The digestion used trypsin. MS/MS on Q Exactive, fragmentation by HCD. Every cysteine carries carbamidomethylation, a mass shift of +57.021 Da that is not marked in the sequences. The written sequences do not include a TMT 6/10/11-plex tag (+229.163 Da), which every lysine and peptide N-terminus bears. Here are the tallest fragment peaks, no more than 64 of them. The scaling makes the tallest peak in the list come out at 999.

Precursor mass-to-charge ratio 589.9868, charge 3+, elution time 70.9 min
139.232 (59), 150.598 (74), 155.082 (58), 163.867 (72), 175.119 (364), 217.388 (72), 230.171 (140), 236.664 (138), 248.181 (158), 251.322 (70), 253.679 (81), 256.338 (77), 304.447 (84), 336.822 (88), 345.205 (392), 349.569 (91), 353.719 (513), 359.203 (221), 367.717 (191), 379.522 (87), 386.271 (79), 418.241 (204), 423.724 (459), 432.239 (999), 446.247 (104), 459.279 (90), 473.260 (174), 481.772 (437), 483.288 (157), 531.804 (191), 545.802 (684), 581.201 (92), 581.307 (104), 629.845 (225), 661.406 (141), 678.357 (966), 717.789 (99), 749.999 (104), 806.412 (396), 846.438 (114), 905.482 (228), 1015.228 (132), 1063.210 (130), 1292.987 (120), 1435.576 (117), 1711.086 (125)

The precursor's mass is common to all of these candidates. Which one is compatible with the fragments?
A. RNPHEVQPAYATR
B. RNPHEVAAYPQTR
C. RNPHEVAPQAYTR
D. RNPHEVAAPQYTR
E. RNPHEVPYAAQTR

RNPHEVQPAYATR, candidate A. How many b and y ions match? 11 for A, 7 for B, 8 for C, 7 for D and 7 for E.

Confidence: very strong
Peaks accounted for:
m/z 175.119: y1
m/z 230.171: tag ion
m/z 359.203: b4-NH3++
m/z 367.717: b4++
m/z 386.271: b1
m/z 423.724: b5-NH3++
m/z 432.239: b5++
m/z 473.260: b6-NH3++
m/z 481.772: b6++
m/z 483.288: b2-NH3
m/z 545.802: b7++
m/z 581.307: y5
m/z 629.845: b9++
m/z 678.357: y6
m/z 806.412: y7
m/z 846.438: b5-NH3
m/z 905.482: y8